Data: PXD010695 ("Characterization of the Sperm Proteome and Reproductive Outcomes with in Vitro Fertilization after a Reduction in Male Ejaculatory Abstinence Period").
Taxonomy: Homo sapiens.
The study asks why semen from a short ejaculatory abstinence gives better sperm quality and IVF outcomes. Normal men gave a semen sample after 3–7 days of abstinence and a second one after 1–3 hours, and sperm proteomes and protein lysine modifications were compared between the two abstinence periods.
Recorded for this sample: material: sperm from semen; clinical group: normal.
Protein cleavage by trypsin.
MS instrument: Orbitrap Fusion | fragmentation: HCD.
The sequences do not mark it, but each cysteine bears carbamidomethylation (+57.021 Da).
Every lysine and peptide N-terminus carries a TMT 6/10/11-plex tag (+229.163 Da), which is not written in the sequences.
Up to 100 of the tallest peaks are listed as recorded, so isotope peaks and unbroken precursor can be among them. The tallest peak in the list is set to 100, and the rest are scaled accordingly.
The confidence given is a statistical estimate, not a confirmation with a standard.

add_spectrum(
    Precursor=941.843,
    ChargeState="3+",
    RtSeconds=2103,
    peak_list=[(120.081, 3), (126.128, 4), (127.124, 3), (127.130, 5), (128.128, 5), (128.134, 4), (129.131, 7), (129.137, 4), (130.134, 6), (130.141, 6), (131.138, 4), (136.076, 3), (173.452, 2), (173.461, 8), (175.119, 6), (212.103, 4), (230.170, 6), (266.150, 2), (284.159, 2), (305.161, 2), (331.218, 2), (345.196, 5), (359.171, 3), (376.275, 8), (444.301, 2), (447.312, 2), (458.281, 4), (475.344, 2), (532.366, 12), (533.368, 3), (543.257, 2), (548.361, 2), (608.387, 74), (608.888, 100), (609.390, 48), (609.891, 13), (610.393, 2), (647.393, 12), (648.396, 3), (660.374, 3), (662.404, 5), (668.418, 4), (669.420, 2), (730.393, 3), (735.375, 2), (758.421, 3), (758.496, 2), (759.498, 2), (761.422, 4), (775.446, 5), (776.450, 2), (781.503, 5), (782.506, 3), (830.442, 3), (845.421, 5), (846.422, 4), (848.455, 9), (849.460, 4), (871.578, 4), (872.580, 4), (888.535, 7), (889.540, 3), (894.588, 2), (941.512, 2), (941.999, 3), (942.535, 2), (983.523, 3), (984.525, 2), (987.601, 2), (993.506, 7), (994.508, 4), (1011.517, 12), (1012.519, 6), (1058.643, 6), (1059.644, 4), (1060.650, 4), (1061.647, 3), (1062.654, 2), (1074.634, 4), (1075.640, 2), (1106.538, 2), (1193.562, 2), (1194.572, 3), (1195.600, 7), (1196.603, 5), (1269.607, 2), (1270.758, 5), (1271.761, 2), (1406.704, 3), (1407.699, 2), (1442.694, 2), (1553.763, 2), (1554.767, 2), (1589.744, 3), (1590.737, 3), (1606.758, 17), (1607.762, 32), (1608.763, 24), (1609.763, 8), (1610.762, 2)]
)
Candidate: MWLTSYPSPNFPVSVLQN(+0.98)GVK
Match confidence: 99%
Runners-up: none found
Monoisotopic mass: 2822.5083 Da
Cleavages seen: 15 of 20
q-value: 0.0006
Protein: Dynein axonemal heavy chain 7 (DNAH7, Q8WXX0)
Protein positions: 3518-3538
Measured neutral mass: 2822.507 Da
Order not shown by the fragments: M1-L3, P7-S8, P9-N10, P12-V13
Peak labels: 376.275 [y1 +K], 475.344 [y2 +V], 532.366 [y3 +G], 647.393 [y4 +N(+0.98)], 775.446 [y5 +Q], 888.535 [y6 +L], 987.601 [y7 +V], 1074.634 [y8 +S], 1270.758 [y10 +PV], 660.374 [b3 +MWL], 761.422 [b4 +T], 848.455 [b5 +S], 1011.517 [b6 +Y], 1195.600 [b8 +PS], 1406.704 [b10 +PN], 1553.763 [b11 +F], 758.421 [y5-NH3], 830.442 [b5-H2O], 993.506 [b6-H2O], 983.523 [a6], 266.150 [internal PVS-H2O], 284.159 [internal PVS], 359.171 [internal PNF], 543.257 [internal PSPNF], 120.081 [imm F], 136.076 [imm Y], 230.170 [whole tag], 126.128 [reporter], 127.124 [reporter], 127.130 [reporter], 128.128 [reporter], 128.134 [reporter], 129.131 [reporter], 129.137 [reporter], 130.134 [reporter], 130.141 [reporter], 131.138 [reporter], 533.368 [y3 iso1], 648.396 [y4 iso1], 776.450 [y5 iso1], 849.460 [b5 iso1], 889.540 [y6 iso1], 984.525 [a6 iso1], 994.508 [b6-H2O iso1], 1012.519 [b6 iso1], 1075.640 [y8 iso1], 1196.603 [b8 iso1], 1271.761 [y10 iso1], 1407.699 [b10 iso1], 1554.767 [b11 iso1]